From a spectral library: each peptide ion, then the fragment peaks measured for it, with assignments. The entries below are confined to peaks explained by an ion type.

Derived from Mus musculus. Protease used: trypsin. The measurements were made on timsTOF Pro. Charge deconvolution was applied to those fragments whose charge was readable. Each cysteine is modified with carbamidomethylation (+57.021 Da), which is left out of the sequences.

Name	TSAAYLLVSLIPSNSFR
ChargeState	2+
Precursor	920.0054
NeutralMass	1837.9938
(303.166,16) a4+
(331.161,47) b4+
(461.275,18) internal AYLL
(466.226,34) a5+
(476.213,77) b5-H2O+
(494.223,103) b5+
(579.313,62) a6+
(589.298,111) b6-H2O+
(607.309,211) b6+
(610.293,27) y5+
(690.320,21) y6-NH3+
(692.394,58) a7+
(702.381,96) b7-H2O+
(707.345,1000) y6+
(720.391,258) b7+
(801.447,111) b8-H2O+
(819.458,130) b8+
(820.432,485) y7+
(933.513,207) y8+
(1001.563,152) b10-H2O+
(1019.573,19) b10+
(1020.546,519) y9+
(1119.615,280) y10+
(1132.656,35) b11+
(1232.697,132) y11+
(1345.778,38) y12+
Est. probability: 99%

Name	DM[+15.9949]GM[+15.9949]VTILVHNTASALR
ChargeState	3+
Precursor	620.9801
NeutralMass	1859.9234
(302.080,35) b3-H2O+
(320.088,73) b3+
(446.267,26) y4+
(467.125,42) b4+
(502.194,29) b5-CH4SO+
(732.397,316) y7+
(869.454,355) y8+
(968.525,81) y9+
(1081.617,33) y10+
(1129.541,25) b10+
(1295.742,543) y12+
(1394.807,594) y13+
(1534.864,399) y15-CH4SO+
(1541.844,168) y14+
(1598.866,1000) y15+
(1860.930,612) precursor+
Est. probability: 99%